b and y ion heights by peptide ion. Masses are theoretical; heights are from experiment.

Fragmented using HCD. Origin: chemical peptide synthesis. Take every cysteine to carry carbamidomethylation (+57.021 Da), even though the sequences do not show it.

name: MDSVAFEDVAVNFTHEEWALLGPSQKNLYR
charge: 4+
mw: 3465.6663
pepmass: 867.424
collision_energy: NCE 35
MZ	Int.	Ion
175.119	21	y1
247.075	58	b2
334.107	47	b3
338.182	8	y2
433.175	3	b4
451.266	9	y3
454.751	4	y7 2+
503.277	20	y8 2+
531.788	26	y9 2+
565.309	12	y4
588.330	9	y10 2+
644.872	4	y11 2+
680.391	3	y12 2+
693.404	11	y5
821.463	7	y6
837.952	2	y14 2+
902.473	3	y15 2+
908.495	12	y7
971.003	5	y16 2+
1005.548	42	y8
1021.526	7	y17 2+
1062.569	100	y9
1095.061	2	y18 2+
1152.082	8	y19 2+
1175.653	40	y10
1201.616	7	y20 2+
1237.135	5	y21 2+
1286.669	4	y22 2+
1288.737	19	y11
1359.774	15	y12
1408.704	3	y24 2+
1545.854	8	y13
1674.896	6	y14
1803.939	3	y15
$$$$

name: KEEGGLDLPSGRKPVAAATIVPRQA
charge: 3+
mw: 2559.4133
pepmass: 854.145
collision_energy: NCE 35
MZ	Int.	Ion
218.114	3	y2
258.145	11	b2
374.215	1	y3
387.187	10	b3
428.256	2	y8 2+
444.209	3	b4
471.267	22	y4
501.230	3	b5
570.336	11	y5
614.314	9	b6
661.401	1	y13 2+
683.420	8	y6
684.367	3	b13 2+
729.341	16	b7
739.452	2	y14 2+
767.962	5	y15 2+
782.428	3	b15 2+
784.468	13	y7
811.478	7	y16 2+
817.947	2	b16 2+
842.425	7	b8
853.465	12	b17 2+
855.505	13	y8
860.005	79	y17 2+
916.547	100	y18 2+
926.542	14	y9
939.508	4	b19 2+
974.060	26	y19 2+
996.050	2	b20 2+
997.579	16	y10
1030.602	8	y20 2+
1059.113	10	y21 2+
1087.624	36	y22 2+
1096.647	3	y11
1152.145	37	y23 2+
1193.700	24	y12
1216.666	23	y24 2+
1239.633	2	b12
1321.795	7	y13
$$$$

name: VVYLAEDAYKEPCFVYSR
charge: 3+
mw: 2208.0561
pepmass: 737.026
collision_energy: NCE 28
MZ	Int.	Ion
175.119	3	y1
199.144	65	b2
262.151	3	y2
362.207	40	b3
416.195	1	y6 2+
425.214	11	y3
464.721	16	y7 2+
475.292	7	b4
524.283	8	y4
546.329	4	b5
593.290	11	y9 2+
671.351	9	y5
674.821	8	y10 2+
710.340	11	y11 2+
767.853	21	y12 2+
790.398	1	b7
831.382	4	y6
832.375	33	y13 2+
861.435	1	b8
867.893	83	y14 2+
924.435	39	y15 2+
928.435	52	y7
1005.967	100	y16 2+
1024.499	1	b9
1055.501	10	y17 2+
1057.477	23	y8
1185.572	11	y9
1281.636	3	b11
1348.635	5	y10
1419.673	2	y11
1534.699	2	y12
$$$$

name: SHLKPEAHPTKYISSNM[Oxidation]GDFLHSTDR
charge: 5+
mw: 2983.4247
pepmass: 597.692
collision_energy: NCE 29
MZ	Int.	Ion
175.119	25	y1
225.098	4	b2
308.146	33	y5 2+
364.688	8	y6 2+
391.194	7	y3
398.845	7	y10 3+
409.560	8	b11 3+
436.859	15	y11 3+
438.222	23	y7 2+
463.914	13	b12 3+
465.870	5	y12 3+
478.226	58	y4
495.736	12	y8 2+
501.609	15	b13 3+
524.246	100	y9 2+
530.619	11	b14 3+
559.630	5	b15 3+
613.836	14	b11 2+
615.284	50	y5
646.656	4	b17 3+
654.786	23	y11 2+
695.367	11	b12 2+
698.302	25	y12 2+
704.006	11	b19 3+
728.369	13	y6
741.818	33	y13 2+
751.909	17	b13 2+
795.425	12	b14 2+
798.360	6	y14 2+
838.941	11	b15 2+
875.437	11	y7
879.891	6	y15 2+
895.963	12	b16 2+
1047.485	6	y9
$$$$

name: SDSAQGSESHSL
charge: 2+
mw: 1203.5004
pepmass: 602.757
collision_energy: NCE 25
MZ	Int.	Ion
203.066	21	b2
219.134	3	y2
290.098	21	b3
356.193	4	y3
361.135	14	b4
422.693	13	y8 2+
443.225	9	y4
458.212	6	y9 2+
489.194	20	b5
501.728	19	y10 2+
537.210	4	b11 2+
546.215	5	b6
559.241	2	y11 2+
572.267	8	y5
633.247	3	b7
659.299	15	y6
716.321	100	y7
762.290	2	b8
844.380	38	y8
915.417	16	y9
986.381	3	b10
1002.449	16	y10
$$$$

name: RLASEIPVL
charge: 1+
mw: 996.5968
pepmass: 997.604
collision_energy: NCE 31
MZ	Int.	Ion
270.192	7	b2
328.223	25	y3
428.262	9	b4
557.304	100	b5
670.388	41	b6
866.509	21	b8
$$$$

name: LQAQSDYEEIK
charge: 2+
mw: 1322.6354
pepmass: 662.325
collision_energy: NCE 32
MZ	Int.	Ion
147.113	6	y1
242.150	57	b2
260.197	10	y2
313.187	12	b3
389.239	7	y3
441.246	1	b4
506.235	1	y8 2+
518.282	8	y4
528.278	1	b5
605.783	1	y10 2+
681.345	16	y5
796.372	10	y6
883.404	37	y7
1011.463	17	y8
1082.500	100	y9
1210.559	3	y10
$$$$

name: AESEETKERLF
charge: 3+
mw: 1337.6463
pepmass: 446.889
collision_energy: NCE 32
MZ	Int.	Ion
166.086	28	y1
201.087	27	b2
279.170	5	y2
346.708	4	y5 2+
397.232	16	y6 2+
435.271	18	y3
461.753	14	y7 2+
526.275	15	y8 2+
564.314	51	y4
569.791	100	y9 2+
634.312	26	y10 2+
692.409	40	y5
793.457	58	y6
922.499	40	y7
1051.542	5	y8
1138.574	2	y9
$$$$

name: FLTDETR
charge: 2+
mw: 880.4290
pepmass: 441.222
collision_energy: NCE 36
MZ	Int.	Ion
175.119	33	y1
261.160	10	b2
276.167	64	y2
405.209	95	y3
520.236	13	y4
621.284	100	y5
734.368	26	y6
$$$$

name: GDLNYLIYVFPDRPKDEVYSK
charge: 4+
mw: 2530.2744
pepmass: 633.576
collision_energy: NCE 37
MZ	Int.	Ion
147.113	49	y1
199.108	13	y3 2+
234.145	70	y2
286.140	7	b3
397.208	49	y3
400.183	14	b4
445.230	10	y11 3+
494.253	6	y12 3+
496.277	13	y4
561.301	24	y9 2+
563.246	38	b5
618.815	9	y10 2+
619.324	7	y15 3+
625.319	21	y5
667.341	100	y11 2+
676.330	31	b6
740.875	72	y12 2+
789.414	16	b7
790.409	49	y13 2+
871.941	36	y14 2+
928.483	10	y15 2+
965.494	7	y8
1333.675	18	y11
$$$$

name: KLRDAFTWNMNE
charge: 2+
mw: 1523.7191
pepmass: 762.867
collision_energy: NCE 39
MZ	Int.	Ion
148.060	46	y1
242.186	7	b2
262.103	100	y2
366.214	6	b6 2+
393.144	10	y3
398.287	31	b3
416.737	22	b7 2+
509.777	18	b8 2+
513.314	47	b4
566.799	21	b9 2+
584.352	28	b5
632.319	17	b10 2+
731.420	73	b6
832.468	71	b7
1018.547	40	b8
1132.590	84	b9
$$$$

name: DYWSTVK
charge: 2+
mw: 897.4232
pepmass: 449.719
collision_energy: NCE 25
MZ	Int.	Ion
147.113	5	y1
246.181	3	y2
279.098	12	b2
310.674	2	y5 2+
347.229	4	y3
392.205	4	y6 2+
434.261	28	y4
465.177	1	b3
552.209	1	b4
620.340	100	y5
783.404	2	y6
$$$$

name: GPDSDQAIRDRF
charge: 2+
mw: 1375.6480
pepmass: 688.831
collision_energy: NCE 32
MZ	Int.	Ion
155.081	12	b2
166.086	16	y1
270.108	16	b3
322.187	42	y2
453.251	100	y7 2+
554.281	99	y9 2+
606.292	25	b11 2+
611.794	14	y10 2+
660.321	11	y11 2+
1055.475	46	b10
$$$$